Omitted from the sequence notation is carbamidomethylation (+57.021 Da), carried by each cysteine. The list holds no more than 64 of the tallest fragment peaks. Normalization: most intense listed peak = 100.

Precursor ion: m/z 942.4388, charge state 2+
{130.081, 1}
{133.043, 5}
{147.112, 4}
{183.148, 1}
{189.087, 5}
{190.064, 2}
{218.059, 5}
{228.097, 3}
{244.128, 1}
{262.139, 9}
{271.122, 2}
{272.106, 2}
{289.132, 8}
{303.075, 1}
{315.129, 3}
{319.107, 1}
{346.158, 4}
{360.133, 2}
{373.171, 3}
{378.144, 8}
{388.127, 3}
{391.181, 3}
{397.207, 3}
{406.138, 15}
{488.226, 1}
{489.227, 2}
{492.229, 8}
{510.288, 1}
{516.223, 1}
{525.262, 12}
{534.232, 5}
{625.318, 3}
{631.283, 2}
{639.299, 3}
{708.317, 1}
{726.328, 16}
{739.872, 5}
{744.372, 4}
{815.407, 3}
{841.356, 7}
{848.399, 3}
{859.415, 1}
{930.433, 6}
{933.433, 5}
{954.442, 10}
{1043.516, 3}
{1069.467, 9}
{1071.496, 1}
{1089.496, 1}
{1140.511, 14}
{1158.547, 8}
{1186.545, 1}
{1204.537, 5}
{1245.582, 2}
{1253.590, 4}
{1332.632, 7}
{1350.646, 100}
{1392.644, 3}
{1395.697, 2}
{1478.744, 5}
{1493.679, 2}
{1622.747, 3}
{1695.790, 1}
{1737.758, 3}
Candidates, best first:
  STGCKPIADIDSFTEDK	99%
Mods: only the fixed ones; Matched intensity: 88%; Cleavages seen: 14 of 16; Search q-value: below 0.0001; Protein: T-complex protein 1 subunit delta (SMACR_00605, A0A8S8ZHD3); Taxon: Sordaria macrospora
Annotation: 147.112 y1, 262.139 y2, 391.181 y3, 492.229 y4, 639.299 y5, 726.328 y6, 841.356 y7, 954.442 y8, 1069.467 y9, 1140.511 y10, 1253.590 y11, 1350.646 y12, 1478.744 y13, 739.872 y13^2, 1695.790 y15, 848.399 y15^2, 189.087 b2, 406.138 b4, 534.232 b5, 631.283 b6, 744.372 b7, 815.407 b8, 930.433 b9, 1043.516 b10, 1158.547 b11, 1245.582 b12, 1392.644 b13, 1493.679 b14, 1622.747 b15, 1737.758 b16, 244.128 y2-H2O, 373.171 y3-H2O, 708.317 y6-H2O, 1332.632 y12-H2O, 228.097 b3-H2O, 388.127 b4-H2O, 516.223 b5-H2O, 378.144 a4, 933.433 precursor-H2O^2, 190.064 int GC-CO, 218.059 int GC, 289.132 int CK, 319.107 int TGC, 397.207 int PIAD, 510.288 int PIADI, 625.318 int PIADID, 133.043 Imm-C(cam)

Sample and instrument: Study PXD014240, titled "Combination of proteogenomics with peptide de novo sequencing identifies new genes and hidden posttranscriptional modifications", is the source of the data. Taxonomy: Sordaria macrospora. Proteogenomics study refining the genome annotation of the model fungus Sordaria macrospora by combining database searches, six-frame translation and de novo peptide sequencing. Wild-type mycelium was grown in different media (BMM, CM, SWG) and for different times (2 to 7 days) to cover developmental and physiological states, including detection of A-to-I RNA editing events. Experimental condition: strain: R19027 (wild type); genotype: wild type; genome: PRJNA391581; material: mycelium; time: 7 days; medium: BMM liquid medium; method: trypsin digestion, pH 8. The enzyme used for digestion was trypsin.